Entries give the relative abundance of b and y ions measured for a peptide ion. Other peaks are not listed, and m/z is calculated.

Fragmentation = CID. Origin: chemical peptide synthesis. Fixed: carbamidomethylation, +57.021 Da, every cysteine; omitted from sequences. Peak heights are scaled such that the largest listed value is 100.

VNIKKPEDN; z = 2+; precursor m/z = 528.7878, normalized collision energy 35
214.119(61.67%) (b(2))
228.152(3.33%) (b(4)++)
327.203(10.00%) (b(3))
340.726(10.00%) (b(6)++)
365.690(5.00%) (y(6)++)
377.130(3.33%) (y(3))
405.248(11.66%) (b(7)++)
422.232(43.33%) (y(7)++)
455.298(28.34%) (b(4))
462.761(100.00%) (b(8)++)
474.183(31.67%) (y(4))
479.254(100.00%) (y(8)++)
583.393(13.33%) (b(5))
602.278(36.67%) (y(5))
680.445(3.33%) (b(6))
730.373(75.00%) (y(6))
809.488(6.67%) (b(7))
843.457(41.67%) (y(7))
924.515(6.67%) (b(8))
957.500(6.67%) (y(8))

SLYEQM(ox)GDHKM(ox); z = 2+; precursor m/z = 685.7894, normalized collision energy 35
201.123(2.53%) (b(2))
294.148(20.25%) (y(2))
364.187(10.13%) (b(3))
431.207(31.64%) (y(3))
439.678(3.80%) (y(7)++)
493.229(7.59%) (b(4))
504.200(10.13%) (y(8)++)
539.219(5.06%) (b(9)++)
546.234(6.33%) (y(4))
585.731(100.00%) (y(9)++)
603.255(46.83%) (y(5))
621.288(11.40%) (b(5))
642.273(7.59%) (y(10)++)
750.291(20.25%) (y(6))
768.323(5.06%) (b(6))
878.349(13.93%) (y(7))
940.372(12.66%) (b(8))
1007.392(13.93%) (y(8))
1077.431(18.98%) (b(9))
1170.455(10.13%) (y(9))
1205.526(17.72%) (b(10))

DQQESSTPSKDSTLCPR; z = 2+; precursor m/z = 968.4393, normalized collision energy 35
372.151(3.00%) (b(3))
432.202(6.00%) (y(3))
501.194(6.00%) (b(4))
545.286(2.00%) (y(4))
580.790(3.00%) (y(10)++)
588.226(3.00%) (b(5))
631.314(1.00%) (y(11)++)
646.334(4.00%) (y(5))
718.346(11.00%) (y(13)++)
733.366(37.99%) (y(6))
776.306(2.00%) (b(7))
782.867(6.00%) (y(14)++)
846.896(9.00%) (y(15)++)
848.393(18.01%) (y(7))
910.926(43.99%) (y(16)++)
960.391(3.00%) (b(9))
976.488(4.00%) (y(8))
1063.520(5.00%) (y(9))
1088.485(1.00%) (b(10))
1160.573(100.00%) (y(10))
1203.512(17.00%) (b(11))
1261.620(17.00%) (y(11))
1290.544(1.00%) (b(12))
1348.653(14.00%) (y(12))
1391.592(1.00%) (b(13))
1435.685(15.00%) (y(13))
1504.676(3.00%) (b(14))
1564.727(5.00%) (y(14))
1664.707(3.00%) (b(15))

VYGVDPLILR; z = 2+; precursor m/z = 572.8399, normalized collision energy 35
175.119(2.00%) (y(1))
263.139(23.00%) (b(2))
288.203(6.00%) (y(2))
320.160(13.00%) (b(3))
401.287(2.00%) (y(3))
419.229(15.00%) (b(4))
441.774(2.00%) (y(8)++)
514.371(2.00%) (y(4))
523.306(16.00%) (y(9)++)
534.256(18.01%) (b(5))
611.424(37.01%) (y(5))
726.451(64.99%) (y(6))
744.393(2.00%) (b(7))
825.519(9.00%) (y(7))
857.477(5.00%) (b(8))
882.541(100.00%) (y(8))
970.561(3.00%) (b(9))
1045.604(3.00%) (y(9))

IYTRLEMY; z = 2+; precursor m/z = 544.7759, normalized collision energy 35
182.081(50.98%) (y(1))
277.155(18.99%) (b(2))
313.122(40.99%) (y(2))
356.178(4.00%) (y(5)++)
378.202(2.00%) (b(3))
388.719(7.00%) (b(6)++)
406.702(3.00%) (y(6)++)
442.164(3.00%) (y(3))
454.239(66.99%) (b(7)++)
488.234(6.00%) (y(7)++)
534.303(6.00%) (b(4))
555.248(2.00%) (y(4))
647.388(9.00%) (b(5))
711.349(5.00%) (y(5))
776.430(60.99%) (b(6))
812.397(72.02%) (y(6))
907.471(100.00%) (b(7))
975.460(7.00%) (y(7))